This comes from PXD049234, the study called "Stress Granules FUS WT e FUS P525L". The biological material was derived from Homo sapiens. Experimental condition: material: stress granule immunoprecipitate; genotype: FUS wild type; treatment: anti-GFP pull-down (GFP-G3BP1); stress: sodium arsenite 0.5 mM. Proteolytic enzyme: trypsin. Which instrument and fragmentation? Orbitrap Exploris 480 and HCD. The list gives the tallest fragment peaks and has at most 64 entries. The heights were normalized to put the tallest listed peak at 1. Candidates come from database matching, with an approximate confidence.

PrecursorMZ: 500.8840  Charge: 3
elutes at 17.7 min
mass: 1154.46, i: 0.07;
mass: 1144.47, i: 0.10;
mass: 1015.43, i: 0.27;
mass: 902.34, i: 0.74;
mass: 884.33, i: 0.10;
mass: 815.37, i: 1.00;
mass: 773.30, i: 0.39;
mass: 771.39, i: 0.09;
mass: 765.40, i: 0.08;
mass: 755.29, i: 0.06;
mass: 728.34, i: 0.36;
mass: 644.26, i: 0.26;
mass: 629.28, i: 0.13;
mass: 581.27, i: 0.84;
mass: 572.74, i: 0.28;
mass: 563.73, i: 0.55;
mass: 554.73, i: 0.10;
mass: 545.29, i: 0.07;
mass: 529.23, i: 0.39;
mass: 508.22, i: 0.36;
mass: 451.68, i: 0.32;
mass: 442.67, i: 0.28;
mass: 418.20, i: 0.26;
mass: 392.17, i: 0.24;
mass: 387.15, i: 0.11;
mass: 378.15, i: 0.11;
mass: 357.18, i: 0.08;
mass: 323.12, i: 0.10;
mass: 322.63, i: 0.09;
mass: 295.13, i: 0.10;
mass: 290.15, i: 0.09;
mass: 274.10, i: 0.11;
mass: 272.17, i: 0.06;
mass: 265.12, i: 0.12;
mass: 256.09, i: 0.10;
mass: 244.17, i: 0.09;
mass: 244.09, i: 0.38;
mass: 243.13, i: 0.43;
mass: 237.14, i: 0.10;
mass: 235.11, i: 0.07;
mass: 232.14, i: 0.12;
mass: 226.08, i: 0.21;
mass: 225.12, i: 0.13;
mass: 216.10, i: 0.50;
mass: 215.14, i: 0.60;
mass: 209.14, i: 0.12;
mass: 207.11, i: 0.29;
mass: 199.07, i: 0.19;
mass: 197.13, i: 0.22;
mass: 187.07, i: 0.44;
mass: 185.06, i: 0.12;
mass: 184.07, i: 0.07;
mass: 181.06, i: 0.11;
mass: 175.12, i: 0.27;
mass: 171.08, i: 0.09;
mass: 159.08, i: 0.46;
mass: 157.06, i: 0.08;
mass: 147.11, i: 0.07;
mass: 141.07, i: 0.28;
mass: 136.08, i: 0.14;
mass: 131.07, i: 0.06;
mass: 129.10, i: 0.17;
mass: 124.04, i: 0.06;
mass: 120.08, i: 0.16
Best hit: NEIEIEEDHC[+57.0215]GR
Estimated confidence: 99%
Elemental formula: C59H93N19O25S | Theoretical neutral mass: 1499.6311 Da | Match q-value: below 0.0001 | Protein: Kinesin-like protein KIF23 (KIF23, Q02241) | Location: 782-793 | Organism: Homo sapiens | Neutral mass: 1499.630 Da | Order not fixed by the main ion series: N1-E2
Explained peaks: 902.34 = y7; 215.14 = int EI-CO; 563.73 = y9-H2O^2; 216.10 = a2; 243.13 = int EI; 529.23 = y4; 773.30 = y6; 244.09 = b2; 508.22 = y8^2; 451.68 = y7^2; 442.67 = y7-H2O^2; 572.74 = y9^2; 1015.43 = y8; 175.12 = y1; 644.26 = y5; 392.17 = y3; 226.08 = b2-H2O; 225.12 = int EI-H2O; 629.28 = y10^2; 232.14 = y2; 265.12 = y4^2; 378.15 = y6-H2O^2; 387.15 = y6^2; 884.33 = y7-H2O; 1144.47 = y9; 322.63 = y5^2; 357.18 = b3; 755.29 = y6-H2O
Further peaks fit a co-eluting peptide: GESFYQDR, 2+, precursor 501.22. Ions: 187.07 = b2; 274.10 = b3; 290.15 = y2; 418.20 = y3; 581.27 = y4; 728.34 = y5; 815.37 = y6